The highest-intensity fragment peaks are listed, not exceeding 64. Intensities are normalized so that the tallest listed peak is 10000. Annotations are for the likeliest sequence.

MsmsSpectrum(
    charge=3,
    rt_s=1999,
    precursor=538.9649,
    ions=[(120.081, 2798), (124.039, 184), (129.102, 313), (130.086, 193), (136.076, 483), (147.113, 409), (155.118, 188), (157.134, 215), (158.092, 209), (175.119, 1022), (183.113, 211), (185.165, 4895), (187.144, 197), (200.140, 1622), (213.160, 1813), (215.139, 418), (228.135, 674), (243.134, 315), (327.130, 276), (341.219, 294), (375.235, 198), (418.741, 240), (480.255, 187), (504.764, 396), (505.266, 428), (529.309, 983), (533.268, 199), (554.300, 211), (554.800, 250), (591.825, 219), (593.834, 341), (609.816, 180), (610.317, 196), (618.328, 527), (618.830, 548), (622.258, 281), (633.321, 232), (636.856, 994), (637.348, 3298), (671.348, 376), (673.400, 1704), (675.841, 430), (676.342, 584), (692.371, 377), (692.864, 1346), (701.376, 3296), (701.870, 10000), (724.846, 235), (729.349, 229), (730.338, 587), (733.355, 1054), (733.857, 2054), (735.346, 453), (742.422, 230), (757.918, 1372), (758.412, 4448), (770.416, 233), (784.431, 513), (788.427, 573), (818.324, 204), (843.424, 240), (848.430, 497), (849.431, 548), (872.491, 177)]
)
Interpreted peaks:
y1 +R: 175.119
y3 +TV: 375.235
y6 +GQI: 673.400
y7 +N(+0.98): 788.427
y9^2 +LR: 529.309
y10^2 +Q(+0.98): 593.834
y11^2 +S: 637.348
y12^2 +E: 701.870
y13^2 +L: 758.412
b2 +VL: 213.160
y1-NH3: 158.092
y7-H2O: 770.416
y12-H2O^2: 692.864
a2: 185.165
internal-IT-CO: 187.144
internal-IT: 215.139
internal-LE: 243.134
Best match: VLESQ(+0.98)LRN(+0.98)GQITVR
P(correct): 0.98
Other candidates: none
Mods: deamidation on Q5 and deamidation on N8
Calculated monoisotopic mass: 1613.8737 Da
Precursor mass error: -0.5 ppm
Cleavages seen: 9 of 13
Species: Synechocystis sp.

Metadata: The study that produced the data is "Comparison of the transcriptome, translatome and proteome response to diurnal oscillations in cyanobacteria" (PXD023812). Sample source (organism): Synechocystis sp. PCC 6803 substr. GT-I. Sample conditions: strain: PCC 6803 substrain GT-I; material: cells; medium: BG-11; setting: turbidostat photobioreactor, artificial day-night light regime, 7% CO2. The enzyme used for digestion was trypsin. The measurements used Q Exactive HF as the mass spectrometer and HCD for fragmentation.